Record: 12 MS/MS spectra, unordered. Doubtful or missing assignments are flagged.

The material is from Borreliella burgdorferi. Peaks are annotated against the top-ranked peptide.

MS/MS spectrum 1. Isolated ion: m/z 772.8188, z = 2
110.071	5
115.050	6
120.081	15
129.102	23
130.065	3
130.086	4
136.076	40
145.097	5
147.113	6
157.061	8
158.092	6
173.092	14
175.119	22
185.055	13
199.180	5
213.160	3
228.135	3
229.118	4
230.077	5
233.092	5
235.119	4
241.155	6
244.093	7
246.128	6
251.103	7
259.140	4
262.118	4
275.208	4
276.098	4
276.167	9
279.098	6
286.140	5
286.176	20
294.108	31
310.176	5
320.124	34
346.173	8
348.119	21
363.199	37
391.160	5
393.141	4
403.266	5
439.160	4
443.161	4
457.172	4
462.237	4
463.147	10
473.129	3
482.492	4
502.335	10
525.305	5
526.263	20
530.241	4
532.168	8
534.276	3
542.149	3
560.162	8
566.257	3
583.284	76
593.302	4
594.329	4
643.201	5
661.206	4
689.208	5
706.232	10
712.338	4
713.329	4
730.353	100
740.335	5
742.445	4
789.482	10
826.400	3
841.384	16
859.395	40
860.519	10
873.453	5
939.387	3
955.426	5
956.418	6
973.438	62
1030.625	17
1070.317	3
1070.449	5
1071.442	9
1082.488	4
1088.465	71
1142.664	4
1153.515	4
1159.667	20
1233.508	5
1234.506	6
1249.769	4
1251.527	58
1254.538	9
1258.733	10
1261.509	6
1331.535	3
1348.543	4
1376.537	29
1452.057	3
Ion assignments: no ion series assigned
Proposed peptide: no reliable match
Measured neutral mass: 1543.623 Da

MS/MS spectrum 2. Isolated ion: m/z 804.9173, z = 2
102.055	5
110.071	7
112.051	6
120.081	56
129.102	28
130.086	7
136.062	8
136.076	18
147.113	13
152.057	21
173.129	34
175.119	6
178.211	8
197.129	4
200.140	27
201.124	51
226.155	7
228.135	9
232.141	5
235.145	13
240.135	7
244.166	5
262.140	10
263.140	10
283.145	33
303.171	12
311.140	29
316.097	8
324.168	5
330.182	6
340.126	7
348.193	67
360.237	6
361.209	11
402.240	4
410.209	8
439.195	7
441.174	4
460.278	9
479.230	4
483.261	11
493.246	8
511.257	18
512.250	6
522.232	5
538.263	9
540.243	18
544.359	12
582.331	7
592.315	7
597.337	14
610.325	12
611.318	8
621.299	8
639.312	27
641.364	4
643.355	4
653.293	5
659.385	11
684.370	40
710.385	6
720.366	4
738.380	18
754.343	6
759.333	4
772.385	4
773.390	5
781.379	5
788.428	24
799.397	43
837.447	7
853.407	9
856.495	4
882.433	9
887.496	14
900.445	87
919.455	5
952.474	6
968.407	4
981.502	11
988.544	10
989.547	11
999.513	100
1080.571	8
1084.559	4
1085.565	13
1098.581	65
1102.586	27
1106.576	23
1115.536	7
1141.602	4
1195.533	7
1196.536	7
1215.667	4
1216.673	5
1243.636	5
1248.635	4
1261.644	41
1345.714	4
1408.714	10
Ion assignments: 110.071 (Imm-H), 120.081 (Imm-F), 129.102 (y1-18), 130.086 (y1-17), 136.076 (Imm-Y), 147.113 (y1), 173.129 (a2), 201.124 (b2), 235.145 (int YV-28), 262.140 (y2), 263.140 (int YV), 283.145 (int FY-28), 311.140 (int FY), 324.168 (int SHV), 330.182 (b3-18), 340.126 (int N(deam)SH), 348.193 (b3), 361.209 (y3), 410.209 (int FYV), 439.195 (int N(deam)SHV), 441.174 (int TN(deam)SH), 460.278 (y4), 483.261 (a4), 493.246 (b4-18), 511.257 (b4), 582.331 (a5), 592.315 (b5-18), 597.337 (y5), 610.325 (b5), 611.318 (b5+i), 684.370 (y6), 781.379 (y7-18), 799.397 (y7), 882.433 (y8-18), 900.445 (y8), 981.502 (y9-18), 999.513 (y9), 1080.571 (y10-18), 1098.581 (y10), 1243.636 (y11-18), 1248.635 (b11), 1261.644 (y11), 1408.714 (y12)
Proposed peptide: SLFYVVTN(deam)SHVVDK, 99%
Mods: deamidation on N8; Chemical formula: C74H113N17O23; Monoisotopic mass: 1607.8195 Da; Measured neutral mass: 1607.820 Da

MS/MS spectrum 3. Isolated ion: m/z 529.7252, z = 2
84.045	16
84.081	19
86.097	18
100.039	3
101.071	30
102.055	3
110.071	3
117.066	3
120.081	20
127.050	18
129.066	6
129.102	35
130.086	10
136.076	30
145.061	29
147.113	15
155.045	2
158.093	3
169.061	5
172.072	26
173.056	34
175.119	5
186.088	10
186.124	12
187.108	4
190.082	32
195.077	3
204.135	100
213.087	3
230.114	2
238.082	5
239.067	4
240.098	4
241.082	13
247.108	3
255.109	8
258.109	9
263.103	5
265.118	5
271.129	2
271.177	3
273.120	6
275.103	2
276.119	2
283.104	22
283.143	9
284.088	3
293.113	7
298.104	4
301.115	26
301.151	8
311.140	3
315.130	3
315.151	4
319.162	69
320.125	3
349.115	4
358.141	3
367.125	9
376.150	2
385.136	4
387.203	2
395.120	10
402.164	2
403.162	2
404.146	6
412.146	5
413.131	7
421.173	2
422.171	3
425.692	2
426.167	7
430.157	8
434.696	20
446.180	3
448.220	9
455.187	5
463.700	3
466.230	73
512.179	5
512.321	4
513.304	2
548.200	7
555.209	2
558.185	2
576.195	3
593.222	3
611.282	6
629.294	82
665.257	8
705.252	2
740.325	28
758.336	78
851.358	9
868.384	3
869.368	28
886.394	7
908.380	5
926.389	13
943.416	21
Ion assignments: 84.045 (Imm-E-18), 84.081 (Imm-K-17), 101.071 (Imm-Q), 102.055 (Imm-E), 120.081 (Imm-F), 129.102 (y1-18), 130.086 (y1-17), 136.076 (Imm-Y), 145.061 (a2), 147.113 (y1), 155.045 (b2-18), 158.093 (int GQ-28), 173.056 (b2), 186.088 (int GQ), 186.124 (y2-18), 187.108 (y2-17), 204.135 (y2), 230.114 (int QE-28), 240.098 (int QE-18), 258.109 (int QE), 263.103 (int FD), 265.118 (int EY-28), 273.120 (a3), 275.103 (int EY-18), 283.104 (b3-18), 283.143 (int YF-28), 284.088 (b3-17), 293.113 (int EY), 301.115 (b3), 301.151 (y3-18), 311.140 (int YF), 315.130 (int GQE), 315.151 (y5^2), 319.162 (y3), 320.125 (int FDG), 402.164 (a4), 403.162 (int QEY-18), 412.146 (b4-18), 413.131 (b4-17), 421.173 (int QEY), 426.167 (int YFD), 430.157 (b4), 434.696 (y7-18^2), 448.220 (y4-18), 463.700 (y8-17^2), 466.230 (y4), 555.209 (int EYFD), 576.195 (b5-17), 593.222 (b5), 611.282 (y5-18), 629.294 (y5), 740.325 (y6-18), 758.336 (y6), 868.384 (y7-18), 869.368 (y7-17), 886.394 (y7), 926.389 (y8-17), 943.416 (y8)
Proposed peptide: N(deam)GQEYFDGK, 99%
Mods: deamidation on N1; Chemical formula: C46H63N11O18; Monoisotopic mass: 1057.4353 Da; Measured neutral mass: 1057.436 Da

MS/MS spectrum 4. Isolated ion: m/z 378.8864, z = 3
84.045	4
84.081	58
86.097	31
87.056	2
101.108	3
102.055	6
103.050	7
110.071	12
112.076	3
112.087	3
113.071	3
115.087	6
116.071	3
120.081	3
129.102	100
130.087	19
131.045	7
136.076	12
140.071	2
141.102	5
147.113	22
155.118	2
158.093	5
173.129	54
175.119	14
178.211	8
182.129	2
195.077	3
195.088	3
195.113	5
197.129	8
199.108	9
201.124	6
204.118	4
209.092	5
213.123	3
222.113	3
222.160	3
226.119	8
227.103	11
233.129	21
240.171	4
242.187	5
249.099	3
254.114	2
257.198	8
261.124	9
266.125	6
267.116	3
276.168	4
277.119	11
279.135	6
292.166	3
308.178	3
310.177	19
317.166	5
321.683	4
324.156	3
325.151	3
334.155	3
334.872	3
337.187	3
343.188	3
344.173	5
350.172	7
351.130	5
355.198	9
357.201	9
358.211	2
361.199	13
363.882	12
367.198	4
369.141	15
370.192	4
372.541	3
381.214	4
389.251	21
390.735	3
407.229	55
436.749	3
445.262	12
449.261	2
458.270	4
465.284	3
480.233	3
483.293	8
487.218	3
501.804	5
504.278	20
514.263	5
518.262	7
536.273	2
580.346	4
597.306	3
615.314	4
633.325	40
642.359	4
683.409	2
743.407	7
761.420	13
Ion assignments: 84.045 (Imm-E-18), 84.081 (Imm-K-17), 86.097 (Imm-L/I), 101.108 (Imm-K), 102.055 (a1), 129.102 (y1-18), 130.087 (y1-17), 136.076 (Imm-Y), 147.113 (y1), 204.118 (y3^2), 292.166 (y2-18), 310.177 (y2), 317.166 (y5^2), 324.156 (int PEP), 334.872 (y8^3), 337.187 (int KPE-18), 355.198 (int KPE), 381.214 (y6^2), 407.229 (y3), 436.749 (y7-17^2), 445.262 (y7^2), 483.293 (int KKPE), 487.218 (int PEPY), 501.804 (y8^2), 518.262 (y4-18), 536.273 (y4), 615.314 (y5-18), 633.325 (y5), 743.407 (y6-18), 761.420 (y6)
Proposed peptide: (ac)-SLKKPEPYK with an M+3 precursor, 90%
Mods: acetylation on the N-terminus; Chemical formula: C53H86N12O15; Monoisotopic mass: 1130.6336 Da; Measured neutral mass: 1133.637 Da (M+3 peak)

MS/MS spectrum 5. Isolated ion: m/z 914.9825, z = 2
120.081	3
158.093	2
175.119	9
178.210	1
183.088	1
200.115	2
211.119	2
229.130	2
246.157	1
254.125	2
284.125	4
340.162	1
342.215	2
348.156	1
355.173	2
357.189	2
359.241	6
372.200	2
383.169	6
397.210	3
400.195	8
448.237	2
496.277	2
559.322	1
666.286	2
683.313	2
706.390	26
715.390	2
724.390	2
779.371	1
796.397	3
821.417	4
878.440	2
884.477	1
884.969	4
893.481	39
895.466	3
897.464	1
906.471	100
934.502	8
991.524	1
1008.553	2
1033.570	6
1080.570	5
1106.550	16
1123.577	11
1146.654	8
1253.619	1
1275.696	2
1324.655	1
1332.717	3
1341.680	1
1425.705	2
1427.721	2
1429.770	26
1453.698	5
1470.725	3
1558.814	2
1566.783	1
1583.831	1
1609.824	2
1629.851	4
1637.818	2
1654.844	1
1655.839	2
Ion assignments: 120.081 (Imm-F), 158.093 (y1-17), 175.119 (y1), 229.130 (y2-17), 246.157 (y2), 284.125 (int EPG), 342.215 (y3-17), 348.156 (int FAE), 359.241 (y3), 397.210 (int PGEL), 496.277 (int PGELV), 559.322 (y5), 706.390 (y6), 715.390 (y13^2), 821.417 (y7), 934.502 (y8), 1033.570 (y9), 1146.654 (y10), 1275.696 (y11), 1332.717 (y12), 1429.770 (y13), 1558.814 (y14), 1629.851 (y15)
Proposed peptide: (ac)-RAEPGELVLDFAELAR with an M+1 precursor, 99%
Mods: acetylation on the N-terminus; Chemical formula: C81H130N22O26; Monoisotopic mass: 1826.9527 Da; Measured neutral mass: 1827.950 Da (M+1 peak)

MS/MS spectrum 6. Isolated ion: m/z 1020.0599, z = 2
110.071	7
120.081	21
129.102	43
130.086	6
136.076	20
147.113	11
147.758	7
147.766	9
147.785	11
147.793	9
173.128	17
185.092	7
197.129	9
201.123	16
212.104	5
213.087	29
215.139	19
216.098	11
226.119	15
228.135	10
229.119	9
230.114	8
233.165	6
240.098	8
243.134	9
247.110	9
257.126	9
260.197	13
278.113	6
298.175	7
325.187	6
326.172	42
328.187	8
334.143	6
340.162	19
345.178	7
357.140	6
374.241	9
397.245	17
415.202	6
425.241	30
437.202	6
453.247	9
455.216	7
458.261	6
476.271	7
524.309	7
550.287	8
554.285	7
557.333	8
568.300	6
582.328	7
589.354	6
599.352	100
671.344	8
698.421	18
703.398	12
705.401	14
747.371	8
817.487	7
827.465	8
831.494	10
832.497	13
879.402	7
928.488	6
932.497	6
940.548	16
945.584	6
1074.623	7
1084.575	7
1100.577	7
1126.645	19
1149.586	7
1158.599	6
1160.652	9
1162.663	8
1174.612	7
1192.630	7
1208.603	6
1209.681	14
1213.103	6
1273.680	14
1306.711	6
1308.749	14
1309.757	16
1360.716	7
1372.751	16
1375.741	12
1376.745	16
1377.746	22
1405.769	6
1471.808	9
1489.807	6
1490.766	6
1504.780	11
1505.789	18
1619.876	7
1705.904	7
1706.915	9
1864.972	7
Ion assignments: 129.102 (y1-18), 130.086 (y1-17), 147.113 (y1), 215.139 (a2), 243.134 (b2), 260.197 (y2), 325.187 (int VPQ), 326.172 (int IPD), 328.187 (int DLV), 334.143 (int VM(ox)S), 340.162 (int PQN), 374.241 (y3), 425.241 (int PDLV), 437.202 (b4-18), 453.247 (int PQNI), 455.216 (b4), 524.309 (int PDLVV), 550.287 (b5-18), 568.300 (b5), 582.328 (y5-17), 599.352 (y5), 671.344 (int PDLVVM(ox)), 698.421 (y6), 827.465 (y7), 940.548 (y8), 1126.645 (y10), 1209.681 (y11-64), 1273.680 (y11), 1308.749 (y12-64), 1309.757 (y12-64+i), 1372.751 (y12), 1471.808 (y13)
Proposed peptide: EIPDLVVM(ox)SVLEVPQNIK, 99%
Mods: oxidation on M8; Chemical formula: C91H155N21O29S; Monoisotopic mass: 2038.1020 Da; Measured neutral mass: 2038.105 Da

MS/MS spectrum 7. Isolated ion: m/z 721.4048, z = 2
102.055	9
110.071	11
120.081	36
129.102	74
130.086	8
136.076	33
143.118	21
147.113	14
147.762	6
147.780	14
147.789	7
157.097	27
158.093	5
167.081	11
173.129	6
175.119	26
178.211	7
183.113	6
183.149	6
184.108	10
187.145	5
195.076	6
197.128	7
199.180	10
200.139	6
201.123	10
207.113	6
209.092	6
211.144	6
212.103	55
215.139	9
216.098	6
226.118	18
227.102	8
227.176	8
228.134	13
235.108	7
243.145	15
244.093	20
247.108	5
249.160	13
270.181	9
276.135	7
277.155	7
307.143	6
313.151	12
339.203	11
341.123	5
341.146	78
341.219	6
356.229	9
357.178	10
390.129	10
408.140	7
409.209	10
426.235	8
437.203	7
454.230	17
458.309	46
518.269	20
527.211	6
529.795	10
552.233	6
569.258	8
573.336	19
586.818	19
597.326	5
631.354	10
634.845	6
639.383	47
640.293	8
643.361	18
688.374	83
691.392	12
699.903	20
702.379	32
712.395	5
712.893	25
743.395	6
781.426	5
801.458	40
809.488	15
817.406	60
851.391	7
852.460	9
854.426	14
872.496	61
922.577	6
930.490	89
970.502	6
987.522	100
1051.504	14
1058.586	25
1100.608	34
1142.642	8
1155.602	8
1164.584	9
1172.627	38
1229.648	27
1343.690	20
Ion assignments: 102.055 (Imm-E), 158.093 (y1-17), 175.119 (y1), 356.229 (int LNK), 409.209 (y7^2), 458.309 (y4), 529.795 (y9^2), 573.336 (y5), 586.818 (y10^2), 634.845 (y11-17^2), 643.361 (y11^2), 702.379 (y6), 712.395 (prec-17^2), 712.893 (prec-17^2+i), 817.406 (y7), 930.490 (y8), 1058.586 (y9), 1155.602 (y10-17), 1172.627 (y10)
Proposed peptide: (ac)-ILNKLDEN(deam)GIIR with an M+1 precursor, 90%
Mods: acetylation on the N-terminus and deamidation on N8; Chemical formula: C63H109N17O21; Monoisotopic mass: 1439.7984 Da; Measured neutral mass: 1440.795 Da (M+1 peak)

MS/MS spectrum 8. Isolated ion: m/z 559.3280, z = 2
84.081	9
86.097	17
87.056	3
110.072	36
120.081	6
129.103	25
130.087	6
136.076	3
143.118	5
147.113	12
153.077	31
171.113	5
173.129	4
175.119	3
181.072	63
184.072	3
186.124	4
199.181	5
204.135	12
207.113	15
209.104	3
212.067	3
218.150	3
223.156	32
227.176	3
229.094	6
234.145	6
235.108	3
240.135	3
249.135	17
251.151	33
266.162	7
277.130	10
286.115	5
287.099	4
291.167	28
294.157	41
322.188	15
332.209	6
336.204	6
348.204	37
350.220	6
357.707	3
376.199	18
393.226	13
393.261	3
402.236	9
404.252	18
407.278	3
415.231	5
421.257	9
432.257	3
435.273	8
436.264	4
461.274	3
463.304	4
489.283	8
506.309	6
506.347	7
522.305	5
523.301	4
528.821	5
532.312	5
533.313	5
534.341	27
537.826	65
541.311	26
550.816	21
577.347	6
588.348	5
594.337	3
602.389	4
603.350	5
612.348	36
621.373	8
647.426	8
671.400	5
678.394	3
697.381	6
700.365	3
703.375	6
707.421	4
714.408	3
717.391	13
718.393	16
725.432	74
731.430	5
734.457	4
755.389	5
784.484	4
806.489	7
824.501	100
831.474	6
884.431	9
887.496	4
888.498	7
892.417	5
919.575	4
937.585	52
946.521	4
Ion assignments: 84.081 (Imm-K-17), 86.097 (Imm-L/I), 110.072 (Imm-H), 129.103 (y1-18), 130.087 (y1-17), 147.113 (y1), 186.124 (y2-18), 204.135 (y2), 291.167 (y3), 322.188 (int LAH), 348.204 (b6-18^2), 404.252 (y4), 421.257 (int VLAH), 435.273 (int LAHL), 523.301 (y5-18), 541.311 (y5), 594.337 (y6-18), 612.348 (y6), 707.421 (y7-18), 725.432 (y7), 806.489 (y8-18), 824.501 (y8), 919.575 (y9-18), 937.585 (y9)
Proposed peptide: (ac)-HIVLAHLSGK with an M+1 precursor, 90%
Mods: acetylation on the N-terminus; Chemical formula: C51H85N15O13; Monoisotopic mass: 1115.6451 Da; Measured neutral mass: 1116.641 Da (M+1 peak)

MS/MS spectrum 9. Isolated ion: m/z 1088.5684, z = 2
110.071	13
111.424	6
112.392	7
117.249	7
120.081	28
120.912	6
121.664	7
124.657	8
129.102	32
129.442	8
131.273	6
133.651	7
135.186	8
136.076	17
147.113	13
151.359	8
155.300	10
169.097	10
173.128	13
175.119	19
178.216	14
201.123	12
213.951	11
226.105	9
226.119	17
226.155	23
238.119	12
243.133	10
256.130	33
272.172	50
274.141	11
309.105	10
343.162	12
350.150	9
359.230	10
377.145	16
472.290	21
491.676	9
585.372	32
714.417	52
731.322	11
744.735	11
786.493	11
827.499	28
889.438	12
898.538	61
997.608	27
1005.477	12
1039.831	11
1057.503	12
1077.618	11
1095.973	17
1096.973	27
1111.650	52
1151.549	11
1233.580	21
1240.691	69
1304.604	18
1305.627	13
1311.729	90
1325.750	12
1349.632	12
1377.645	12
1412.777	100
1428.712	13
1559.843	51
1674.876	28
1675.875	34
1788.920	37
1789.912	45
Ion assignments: 120.081 (Imm-F), 169.097 (b2-18), 173.128 (int SI-28), 175.119 (y1), 201.123 (int SI), 243.133 (int IE), 256.130 (b3-18), 272.172 (y2), 274.141 (b3), 343.162 (int IND), 377.145 (int NDF), 472.290 (y4), 585.372 (y5), 714.417 (y6), 827.499 (y7), 898.538 (y8), 997.608 (y9), 1111.650 (y10), 1240.691 (y11), 1311.729 (y12), 1412.777 (y13), 1559.843 (y14), 1674.876 (y15), 1675.875 (y15+i), 1788.920 (y16), 1789.912 (y16+i)
Proposed peptide: VSSINDFTAENVAIELSLPR with an M+1 precursor, 85%
Mods: none; Chemical formula: C95H155N25O33; Monoisotopic mass: 2174.1219 Da; Measured neutral mass: 2175.122 Da (M+1 peak)

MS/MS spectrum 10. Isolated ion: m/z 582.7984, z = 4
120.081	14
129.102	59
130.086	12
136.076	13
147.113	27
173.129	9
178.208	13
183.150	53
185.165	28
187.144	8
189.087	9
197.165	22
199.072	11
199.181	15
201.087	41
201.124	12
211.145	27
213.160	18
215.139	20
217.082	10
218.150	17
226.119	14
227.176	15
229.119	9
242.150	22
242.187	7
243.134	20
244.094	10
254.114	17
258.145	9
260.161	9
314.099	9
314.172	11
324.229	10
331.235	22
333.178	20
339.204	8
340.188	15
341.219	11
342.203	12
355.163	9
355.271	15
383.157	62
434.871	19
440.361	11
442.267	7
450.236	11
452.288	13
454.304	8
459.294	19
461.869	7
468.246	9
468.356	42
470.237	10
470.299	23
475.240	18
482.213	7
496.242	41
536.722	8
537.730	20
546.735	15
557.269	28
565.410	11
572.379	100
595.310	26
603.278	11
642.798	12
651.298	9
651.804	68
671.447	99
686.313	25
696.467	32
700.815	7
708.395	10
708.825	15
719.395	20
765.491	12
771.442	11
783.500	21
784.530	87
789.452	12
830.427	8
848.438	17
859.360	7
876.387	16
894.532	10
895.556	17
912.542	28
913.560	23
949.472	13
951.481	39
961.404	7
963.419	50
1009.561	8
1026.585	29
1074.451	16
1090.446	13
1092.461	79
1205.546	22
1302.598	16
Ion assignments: no ion series assigned
Proposed peptide: unassigned
Measured neutral mass: 2327.164 Da

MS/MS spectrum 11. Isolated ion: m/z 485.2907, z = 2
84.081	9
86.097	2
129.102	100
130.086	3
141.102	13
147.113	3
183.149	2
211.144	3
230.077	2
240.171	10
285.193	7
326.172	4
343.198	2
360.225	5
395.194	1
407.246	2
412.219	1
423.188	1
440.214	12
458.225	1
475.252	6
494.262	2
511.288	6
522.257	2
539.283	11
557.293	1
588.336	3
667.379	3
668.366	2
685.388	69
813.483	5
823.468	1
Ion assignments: 84.081 (Imm-K-17), 86.097 (Imm-L/I), 129.102 (y1-18), 130.086 (y1-17), 147.113 (y1), 326.172 (int PLD), 343.198 (y6^2), 360.225 (y3), 407.246 (y7^2), 440.214 (int PLDN), 458.225 (y4-17), 475.252 (y4), 539.283 (int PLDNV), 588.336 (y5), 667.379 (y6-18), 668.366 (y6-17), 685.388 (y6), 813.483 (y7)
Proposed peptide: (ac)-IKPLDNVK with an M+1 precursor, 90%
Mods: acetylation on the N-terminus; Chemical formula: C44H77N11O13; Monoisotopic mass: 967.5702 Da; Measured neutral mass: 968.567 Da (M+1 peak)

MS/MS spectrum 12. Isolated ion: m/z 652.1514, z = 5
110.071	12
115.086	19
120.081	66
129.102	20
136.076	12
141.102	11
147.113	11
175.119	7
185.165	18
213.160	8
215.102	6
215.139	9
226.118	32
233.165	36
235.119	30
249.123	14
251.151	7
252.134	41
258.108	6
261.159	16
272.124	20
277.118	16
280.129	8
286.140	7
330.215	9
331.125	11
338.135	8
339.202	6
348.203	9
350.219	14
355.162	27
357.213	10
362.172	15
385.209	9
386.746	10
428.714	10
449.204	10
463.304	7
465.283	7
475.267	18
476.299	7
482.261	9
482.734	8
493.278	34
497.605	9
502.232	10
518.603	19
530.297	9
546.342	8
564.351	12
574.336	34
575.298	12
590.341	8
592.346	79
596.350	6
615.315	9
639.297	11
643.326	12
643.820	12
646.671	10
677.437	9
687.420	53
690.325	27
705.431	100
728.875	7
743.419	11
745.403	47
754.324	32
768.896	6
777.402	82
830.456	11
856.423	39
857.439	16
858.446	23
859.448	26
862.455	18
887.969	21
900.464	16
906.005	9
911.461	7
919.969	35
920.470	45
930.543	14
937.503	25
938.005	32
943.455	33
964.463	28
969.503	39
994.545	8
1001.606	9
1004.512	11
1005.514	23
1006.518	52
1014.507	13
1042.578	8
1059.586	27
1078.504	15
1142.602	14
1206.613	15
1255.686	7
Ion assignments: 110.071 (Imm-H), 120.081 (Imm-F), 175.119 (y1), 185.165 (int VI-28), 213.160 (int VI), 215.102 (int VD), 215.139 (a2), 226.118 (int PQ), 233.165 (int FI-28), 235.119 (int PH), 249.123 (int EF-28), 251.151 (int LH), 258.108 (int QE), 261.159 (int FI), 272.124 (int VDG), 277.118 (int EF), 286.140 (int DGI), 339.202 (int IPQ), 348.203 (int IPH), 350.219 (int LHV), 355.162 (int PQE), 385.209 (int IVDG), 463.304 (int ILHV), 465.283 (a4), 475.267 (b4-18), 476.299 (int PHIK), 482.734 (y8^2), 493.278 (b4), 502.232 (int PQEF), 518.603 (y13^3), 530.297 (b9^2), 564.351 (a5), 574.336 (b5-18), 575.298 (y5-64), 590.341 (int PHIKN), 592.346 (b5), 615.315 (int PQEFI), 639.297 (y5), 677.437 (a6), 687.420 (b6-18), 690.325 (y6-64), 705.431 (b6), 728.875 (y12^2), 745.403 (y13-64^2), 754.324 (y6), 768.896 (y13-17^2), 777.402 (y13^2), 830.456 (y15-64^2), 862.455 (y15^2), 887.969 (y16-64^2), 900.464 (y8-64), 911.461 (y16-17^2), 919.969 (y16^2), 920.470 (y16^2+i), 930.543 (b8), 964.463 (y8), 1014.507 (y9-64), 1059.586 (b9), 1078.504 (y9), 1142.602 (y10-64), 1255.686 (y11-64)
Proposed peptide: EILHVIPQEFIVDGIPHIKNPIDM(ox)M(ox)GIR, 99%
Mods: oxidation on M24 and oxidation on M25; Chemical formula: C147H238N38O41S2; Monoisotopic mass: 3255.7148 Da; Measured neutral mass: 3255.721 Da